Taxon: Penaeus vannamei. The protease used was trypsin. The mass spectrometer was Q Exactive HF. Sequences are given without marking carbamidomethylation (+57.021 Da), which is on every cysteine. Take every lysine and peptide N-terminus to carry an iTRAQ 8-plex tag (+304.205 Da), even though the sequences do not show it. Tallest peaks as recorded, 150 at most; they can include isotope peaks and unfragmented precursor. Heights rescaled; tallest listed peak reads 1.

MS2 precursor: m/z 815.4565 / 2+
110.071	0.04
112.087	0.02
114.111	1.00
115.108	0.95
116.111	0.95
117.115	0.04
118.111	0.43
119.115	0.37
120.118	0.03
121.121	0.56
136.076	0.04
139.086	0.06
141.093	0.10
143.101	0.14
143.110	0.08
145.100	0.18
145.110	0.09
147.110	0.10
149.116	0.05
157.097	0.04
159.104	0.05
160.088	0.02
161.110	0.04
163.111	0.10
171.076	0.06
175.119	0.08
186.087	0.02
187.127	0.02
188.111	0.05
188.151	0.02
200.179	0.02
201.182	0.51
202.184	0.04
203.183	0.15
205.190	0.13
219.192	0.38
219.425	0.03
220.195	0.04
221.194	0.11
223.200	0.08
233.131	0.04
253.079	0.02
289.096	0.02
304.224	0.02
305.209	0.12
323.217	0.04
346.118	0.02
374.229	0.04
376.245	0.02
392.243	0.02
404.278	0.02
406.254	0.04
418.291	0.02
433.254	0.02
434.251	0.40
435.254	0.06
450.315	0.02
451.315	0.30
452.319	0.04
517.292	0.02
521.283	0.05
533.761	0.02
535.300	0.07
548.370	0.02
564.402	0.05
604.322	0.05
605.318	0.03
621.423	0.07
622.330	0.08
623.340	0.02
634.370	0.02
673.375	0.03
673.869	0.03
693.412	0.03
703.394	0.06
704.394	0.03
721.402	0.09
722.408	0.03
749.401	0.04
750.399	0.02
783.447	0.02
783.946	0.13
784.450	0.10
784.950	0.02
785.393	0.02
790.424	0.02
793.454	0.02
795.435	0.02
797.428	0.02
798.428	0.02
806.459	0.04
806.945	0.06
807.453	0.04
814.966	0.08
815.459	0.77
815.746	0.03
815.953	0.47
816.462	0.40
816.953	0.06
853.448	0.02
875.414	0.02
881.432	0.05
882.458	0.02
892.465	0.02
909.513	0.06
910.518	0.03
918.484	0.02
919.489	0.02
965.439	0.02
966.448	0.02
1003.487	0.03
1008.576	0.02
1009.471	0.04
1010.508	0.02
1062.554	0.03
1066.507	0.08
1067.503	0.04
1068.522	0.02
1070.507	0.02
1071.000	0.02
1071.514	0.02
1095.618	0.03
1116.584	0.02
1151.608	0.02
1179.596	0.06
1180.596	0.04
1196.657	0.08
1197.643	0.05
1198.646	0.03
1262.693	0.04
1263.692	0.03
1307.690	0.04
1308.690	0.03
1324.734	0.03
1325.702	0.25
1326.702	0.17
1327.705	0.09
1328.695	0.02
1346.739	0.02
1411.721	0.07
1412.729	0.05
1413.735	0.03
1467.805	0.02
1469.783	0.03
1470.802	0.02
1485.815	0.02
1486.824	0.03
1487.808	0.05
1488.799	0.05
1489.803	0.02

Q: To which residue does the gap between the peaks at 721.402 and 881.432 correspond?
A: The spacing of 160.030 matches cysteine (C) with carbamidomethylation, whose residue mass is 160.031.

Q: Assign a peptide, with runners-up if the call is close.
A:
1. ETSVCQGLK (very strong, 99%)

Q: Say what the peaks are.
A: tag reporter at 114.111, tag reporter at 115.108, tag reporter at 116.111, tag reporter at 117.115, tag reporter at 118.111, tag reporter at 119.115, tag reporter at 120.118, tag reporter at 121.121, cleaved tag at 305.209, CQG internal at 346.118, a1 at 406.254, b1 at 434.251, b1 isotope at 435.254, y1 at 451.315, y1 isotope at 452.319, b2-H2O at 517.292, b2 at 535.300, y2 at 564.402, b3-H2O at 604.322, y3 at 621.423, b3 at 622.330, b4-H2O at 703.394, b4-H2O isotope at 704.394, b4 at 721.402, b4 isotope at 722.408, precursor-H2O(2+) at 806.459, precursor-NH3(2+) at 806.945, precursor-NH3(2+) isotope at 807.453, precursor(2+) at 815.459, precursor(2+) isotope at 815.953, precursor(2+) 2nd isotope at 816.462, b5 at 881.432, y5 at 909.513, y5 isotope at 910.518, y6 at 1008.576, b6 at 1009.471, b7 at 1066.507, b7 isotope at 1067.503, y7 at 1095.618, b8 at 1179.596, b8 isotope at 1180.596, y8 at 1196.657

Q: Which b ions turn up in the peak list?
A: b1, b2, b3, b4, b5, b6, b7 and b8.

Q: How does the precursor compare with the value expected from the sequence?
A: Expected m/z 815.4581; deviation -2.0 ppm.

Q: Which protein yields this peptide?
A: Integrin beta (D1MCA9), residues 414 to 422 (other genes whose proteins hold it: 1).